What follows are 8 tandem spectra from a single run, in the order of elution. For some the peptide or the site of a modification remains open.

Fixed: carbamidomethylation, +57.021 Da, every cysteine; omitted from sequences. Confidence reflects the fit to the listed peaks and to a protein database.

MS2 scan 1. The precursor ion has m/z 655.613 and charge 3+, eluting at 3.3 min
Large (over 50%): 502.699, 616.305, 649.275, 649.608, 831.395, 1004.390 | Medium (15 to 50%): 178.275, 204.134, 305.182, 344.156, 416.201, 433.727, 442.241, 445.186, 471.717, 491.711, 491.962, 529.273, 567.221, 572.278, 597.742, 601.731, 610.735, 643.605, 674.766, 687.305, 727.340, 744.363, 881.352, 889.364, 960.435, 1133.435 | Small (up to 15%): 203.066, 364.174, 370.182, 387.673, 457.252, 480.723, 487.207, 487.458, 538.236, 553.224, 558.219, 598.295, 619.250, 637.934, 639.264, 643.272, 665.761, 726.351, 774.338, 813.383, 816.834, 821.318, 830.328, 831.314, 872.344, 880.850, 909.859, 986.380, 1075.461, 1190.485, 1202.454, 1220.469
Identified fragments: [(204.134, "y2"), (305.182, "y3"), (442.241, "y4"), (529.273, "y5"), (616.305, "y6"), (744.363, "y7"), (831.395, "y8"), (416.201, "y8++"), (960.435, "y9"), (480.723, "y9++"), (1075.461, "y10"), (538.236, "y10++"), (1190.485, "y11"), (639.264, "y12++"), (457.252, "b4"), (572.278, "b5"), (687.305, "b6"), (344.156, "b6++"), (774.338, "b7"), (387.673, "b7++"), (889.364, "b8"), (445.186, "b8++"), (1004.390, "b9"), (502.699, "b9++"), (1133.435, "b10"), (567.221, "b10++"), (1220.469, "b11"), (610.735, "b11++"), (674.766, "b12++"), (830.328, "b15++"), (880.850, "b16++"), (598.295, "y6-H2O"), (726.351, "y7-H2O"), (727.340, "y7-NH3"), (364.174, "y7-NH3++"), (813.383, "y8-H2O"), (471.717, "y9-H2O++"), (872.344, "b8-NH3"), (986.380, "b9-H2O"), (558.219, "b10-H2O++"), (1202.454, "b11-H2O"), (601.731, "b11-H2O++"), (665.761, "b12-H2O++"), (821.318, "b15-H2O++"), (649.275, "precursor-H2O+++"), (649.608, "precursor-NH3+++"), (203.066, "int DS"), (881.352, "b16++ 13C")]
Match: GRKDDDSDDESQSSHTGK at M+1, 0.99
Formula: C74H118N26O37; Calculated monoisotopic mass: 1962.8151 Da; Matched intensity: 83%; Cleavages seen: 13 of 17

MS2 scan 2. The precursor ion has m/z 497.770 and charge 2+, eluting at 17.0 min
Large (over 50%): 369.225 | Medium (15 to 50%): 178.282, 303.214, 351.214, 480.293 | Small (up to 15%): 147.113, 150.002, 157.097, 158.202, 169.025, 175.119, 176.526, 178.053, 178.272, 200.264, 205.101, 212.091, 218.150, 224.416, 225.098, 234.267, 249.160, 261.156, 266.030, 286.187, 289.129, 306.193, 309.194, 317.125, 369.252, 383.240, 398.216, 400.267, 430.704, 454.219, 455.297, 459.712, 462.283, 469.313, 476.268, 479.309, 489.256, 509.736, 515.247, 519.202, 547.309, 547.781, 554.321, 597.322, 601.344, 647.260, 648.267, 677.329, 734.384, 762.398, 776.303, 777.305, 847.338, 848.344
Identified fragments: [(147.113, "y1"), (261.156, "y2"), (398.216, "y3"), (157.097, "b1"), (597.322, "b4"), (734.384, "b5"), (489.256, "precursor-NH3++")]
Match: [Carbamyl]-LFRHHNK, 0.35

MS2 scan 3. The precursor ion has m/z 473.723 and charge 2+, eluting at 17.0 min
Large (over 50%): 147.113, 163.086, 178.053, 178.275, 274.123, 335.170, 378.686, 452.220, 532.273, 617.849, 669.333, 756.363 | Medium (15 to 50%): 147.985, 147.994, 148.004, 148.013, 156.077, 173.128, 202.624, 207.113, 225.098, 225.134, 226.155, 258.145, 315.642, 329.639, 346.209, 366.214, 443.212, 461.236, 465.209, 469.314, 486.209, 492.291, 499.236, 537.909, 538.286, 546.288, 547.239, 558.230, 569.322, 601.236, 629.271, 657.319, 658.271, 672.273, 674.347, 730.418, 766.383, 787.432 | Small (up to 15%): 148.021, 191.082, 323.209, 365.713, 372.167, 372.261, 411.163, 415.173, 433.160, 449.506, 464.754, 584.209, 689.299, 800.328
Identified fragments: [(147.113, "y1"), (346.209, "y3"), (461.236, "y4"), (532.273, "y5"), (669.333, "y6"), (335.170, "y6++"), (756.363, "y7"), (378.686, "y7++"), (191.082, "b1"), (415.173, "b3"), (486.209, "b4"), (601.236, "b5"), (672.273, "b6"), (800.328, "b7"), (258.145, "y2-NH3"), (163.086, "a1"), (465.209, "precursor-NH3++"), (411.163, "int SHAD")]
Match: [Carbamyl]-FSHADAQK, 0.85
Formula: C40H59N13O14; Calculated monoisotopic mass: 945.4304 Da; Matched intensity: 38%; Cleavages seen: 7 of 7

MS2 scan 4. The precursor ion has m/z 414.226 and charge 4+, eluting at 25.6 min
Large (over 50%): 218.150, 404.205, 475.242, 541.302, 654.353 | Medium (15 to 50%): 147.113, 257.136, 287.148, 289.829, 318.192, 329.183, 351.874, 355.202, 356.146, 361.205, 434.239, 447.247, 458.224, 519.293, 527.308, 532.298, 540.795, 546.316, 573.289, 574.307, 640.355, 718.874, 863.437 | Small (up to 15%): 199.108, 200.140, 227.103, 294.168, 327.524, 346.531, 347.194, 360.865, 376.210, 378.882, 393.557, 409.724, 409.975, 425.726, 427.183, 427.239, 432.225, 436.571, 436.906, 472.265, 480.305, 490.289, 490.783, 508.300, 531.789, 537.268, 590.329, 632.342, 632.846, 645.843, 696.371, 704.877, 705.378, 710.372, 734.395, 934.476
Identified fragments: [(147.113, "y1"), (218.150, "y2"), (347.194, "y3"), (573.289, "y5"), (287.148, "y5++"), (472.265, "y8++"), (540.795, "y9++"), (360.865, "y9+++"), (590.329, "y10++"), (257.136, "b2"), (404.205, "b3"), (475.242, "b4"), (574.307, "b5"), (434.239, "b7++"), (289.829, "b7+++"), (490.783, "b8++"), (327.524, "b8+++"), (541.302, "b9++"), (361.205, "b9+++"), (393.557, "b10+++"), (654.353, "b11++"), (436.571, "b11+++"), (718.874, "b12++"), (200.140, "y2-H2O"), (329.183, "y3-H2O"), (458.224, "y4-H2O"), (531.789, "y9-H2O++"), (425.726, "b7-NH3++"), (532.298, "b9-H2O++"), (645.843, "b11-NH3++"), (376.210, "a3"), (447.247, "a4"), (546.316, "a5"), (409.724, "precursor-H2O++++"), (409.975, "precursor-NH3++++"), (199.108, "int TP"), (227.103, "int PE"), (294.168, "int HR"), (356.146, "int PEE"), (427.183, "int PEEA"), (508.300, "int HRIT"), (436.906, "b11+++ 13C")]
Match: [Carbamyl]-GRFAVHRITPEEAK, 0.85
Formula: C72H116N24O21; Calculated monoisotopic mass: 1652.8747 Da; Matched intensity: 77%; Cleavages seen: 12 of 13

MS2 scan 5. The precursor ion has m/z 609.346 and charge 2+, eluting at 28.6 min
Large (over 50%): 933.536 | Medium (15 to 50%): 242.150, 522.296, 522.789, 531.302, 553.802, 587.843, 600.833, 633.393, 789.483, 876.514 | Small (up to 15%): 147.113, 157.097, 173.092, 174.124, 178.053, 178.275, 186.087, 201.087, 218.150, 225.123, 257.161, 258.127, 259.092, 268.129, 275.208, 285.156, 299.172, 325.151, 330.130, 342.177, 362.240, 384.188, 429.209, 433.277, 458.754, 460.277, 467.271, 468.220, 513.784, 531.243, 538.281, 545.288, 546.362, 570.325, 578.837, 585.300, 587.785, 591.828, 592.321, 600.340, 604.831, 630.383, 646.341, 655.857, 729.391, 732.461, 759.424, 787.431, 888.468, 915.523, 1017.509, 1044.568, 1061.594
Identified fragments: [(147.113, "y1"), (275.208, "y2"), (362.240, "y3"), (433.277, "y4"), (546.362, "y5"), (633.393, "y6"), (732.461, "y7"), (789.483, "y8"), (876.514, "y9"), (933.536, "y10"), (467.271, "y10++"), (1061.594, "y11"), (531.302, "y11++"), (157.097, "b1"), (285.156, "b2"), (342.177, "b3"), (429.209, "b4"), (585.300, "b6"), (915.523, "y10-H2O"), (458.754, "y10-NH3++"), (1044.568, "y11-NH3"), (522.296, "y11-H2O++"), (522.789, "y11-NH3++"), (268.129, "b2-NH3"), (325.151, "b3-NH3"), (468.220, "b5-H2O"), (257.161, "a2"), (600.340, "precursor-H2O++"), (600.833, "precursor-NH3++"), (186.087, "int QG")]
Match: [Carbamyl]-LQGSGVSLASKK, 0.85
Formula: C51H92N16O18; Calculated monoisotopic mass: 1216.6776 Da; Matched intensity: 61%; Cleavages seen: 11 of 11

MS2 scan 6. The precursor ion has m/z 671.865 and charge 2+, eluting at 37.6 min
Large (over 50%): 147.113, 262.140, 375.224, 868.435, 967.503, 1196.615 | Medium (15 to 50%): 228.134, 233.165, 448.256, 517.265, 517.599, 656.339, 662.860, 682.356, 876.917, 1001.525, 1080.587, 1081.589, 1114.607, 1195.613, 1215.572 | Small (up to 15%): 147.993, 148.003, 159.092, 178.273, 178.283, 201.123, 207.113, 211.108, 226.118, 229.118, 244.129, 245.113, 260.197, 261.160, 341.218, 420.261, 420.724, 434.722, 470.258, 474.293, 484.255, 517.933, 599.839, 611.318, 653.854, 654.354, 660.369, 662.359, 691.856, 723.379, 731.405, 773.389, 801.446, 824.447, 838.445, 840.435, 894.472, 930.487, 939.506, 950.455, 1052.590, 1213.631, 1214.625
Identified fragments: [(147.113, "y1"), (262.140, "y2"), (801.446, "y7"), (930.487, "y8"), (1001.525, "y9"), (1114.607, "y10"), (229.118, "b2"), (1081.589, "b10"), (1196.615, "b11"), (244.129, "y2-H2O"), (245.113, "y2-NH3"), (211.108, "b2-H2O"), (201.123, "a2"), (662.860, "precursor-H2O++"), (341.218, "int INL")]
Match: VQ[Deamidated]IAEAINLQDK, 0.80; VQIAEAINLQDK at M+1, 0.15

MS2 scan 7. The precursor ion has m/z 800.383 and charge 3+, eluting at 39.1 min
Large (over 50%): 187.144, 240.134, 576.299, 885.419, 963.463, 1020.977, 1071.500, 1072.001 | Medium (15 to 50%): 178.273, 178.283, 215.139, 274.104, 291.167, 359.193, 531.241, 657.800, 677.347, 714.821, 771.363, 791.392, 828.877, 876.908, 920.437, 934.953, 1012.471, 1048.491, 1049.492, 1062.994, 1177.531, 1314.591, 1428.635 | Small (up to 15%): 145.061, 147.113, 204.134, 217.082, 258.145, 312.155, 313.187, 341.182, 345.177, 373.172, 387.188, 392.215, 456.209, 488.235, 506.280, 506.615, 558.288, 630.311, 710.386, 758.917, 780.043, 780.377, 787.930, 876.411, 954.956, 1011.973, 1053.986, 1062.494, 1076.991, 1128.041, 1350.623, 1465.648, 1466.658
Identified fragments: [(147.113, "y1"), (204.134, "y2"), (291.167, "y3"), (392.215, "y4"), (576.299, "y6"), (677.347, "y7"), (791.392, "y8"), (920.437, "y9"), (1048.491, "y10"), (1177.531, "y11"), (1314.591, "y12"), (657.800, "y12++"), (1428.635, "y13"), (714.821, "y13++"), (771.363, "y14++"), (828.877, "y15++"), (885.419, "y16++"), (934.953, "y17++"), (963.463, "y18++"), (1020.977, "y19++"), (1071.500, "y20++"), (1128.041, "y21++"), (145.061, "b1"), (258.145, "b2"), (359.193, "b3"), (531.241, "b5"), (630.311, "b6"), (558.288, "y6-H2O"), (876.411, "y16-H2O++"), (876.908, "y16-NH3++"), (954.956, "y18-NH3++"), (1011.973, "y19-H2O++"), (1012.471, "y19-NH3++"), (1062.494, "y20-H2O++"), (1062.994, "y20-NH3++"), (240.134, "b2-H2O"), (341.182, "b3-H2O"), (456.209, "b4-H2O"), (187.144, "int LT-CO"), (215.139, "int LT"), (217.082, "int TD"), (274.104, "int TDG"), (373.172, "int TDGV"), (387.188, "int LTDG"), (1049.492, "y10 13C"), (1072.001, "y20++ 13C")]
Match: [Carbamyl]-TLTDGVLDINHEQENTPSTSGK, 0.85
Formula: C98H159N29O41; Calculated monoisotopic mass: 2398.1248 Da; Matched intensity: 88%; Cleavages seen: 20 of 21

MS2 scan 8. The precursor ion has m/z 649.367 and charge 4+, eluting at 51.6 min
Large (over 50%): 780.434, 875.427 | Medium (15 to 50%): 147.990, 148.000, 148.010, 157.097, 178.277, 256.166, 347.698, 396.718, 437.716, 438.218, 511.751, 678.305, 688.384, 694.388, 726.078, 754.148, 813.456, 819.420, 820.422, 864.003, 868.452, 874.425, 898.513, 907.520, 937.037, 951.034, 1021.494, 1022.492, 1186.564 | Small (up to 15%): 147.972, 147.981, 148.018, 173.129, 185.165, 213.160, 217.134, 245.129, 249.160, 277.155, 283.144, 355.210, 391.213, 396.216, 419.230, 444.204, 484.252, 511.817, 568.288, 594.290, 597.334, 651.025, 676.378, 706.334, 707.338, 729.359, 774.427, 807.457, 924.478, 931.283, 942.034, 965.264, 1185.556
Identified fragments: [(355.210, "y3"), (484.252, "y4"), (597.334, "y5"), (694.388, "y6"), (347.698, "y6++"), (391.213, "y7++"), (868.452, "y8"), (688.384, "y19+++"), (726.078, "y20+++"), (780.434, "y21+++"), (813.456, "y22+++"), (157.097, "b1"), (256.166, "b2"), (419.230, "b3"), (807.457, "b14++"), (864.003, "b15++"), (907.520, "b16++"), (951.034, "b17++"), (774.427, "y15-NH3++"), (898.513, "b7-NH3"), (942.034, "b17-H2O++"), (249.160, "int YI-CO"), (277.155, "int YI")]
Match: [Carbamyl]-LVYILNRDAAARLTISSPLEAHK, 0.90
Formula: C115H192N34O34; Calculated monoisotopic mass: 2593.4340 Da; Matched intensity: 44%; Cleavages seen: 11 of 22

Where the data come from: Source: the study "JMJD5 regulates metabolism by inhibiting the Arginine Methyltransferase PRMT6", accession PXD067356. The study covers Homo sapiens and Mus musculus. The study asks how the dioxygenase JMJD5 acts on its targets and identifies arginine hydroxylation of ISY1, which then inhibits PRMT6. These runs analyse ISY1 in the presence of wild-type or catalytically dead JMJD5, in triplicate, presumably to detect the JMJD5-dependent hydroxylation. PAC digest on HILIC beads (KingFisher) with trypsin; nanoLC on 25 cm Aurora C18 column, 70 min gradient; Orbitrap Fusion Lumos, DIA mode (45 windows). The sample: genotype: JMJD5 wild type. Protein digestion was performed with trypsin. Note that the data were acquired on Orbitrap Fusion Lumos with HCD fragmentation.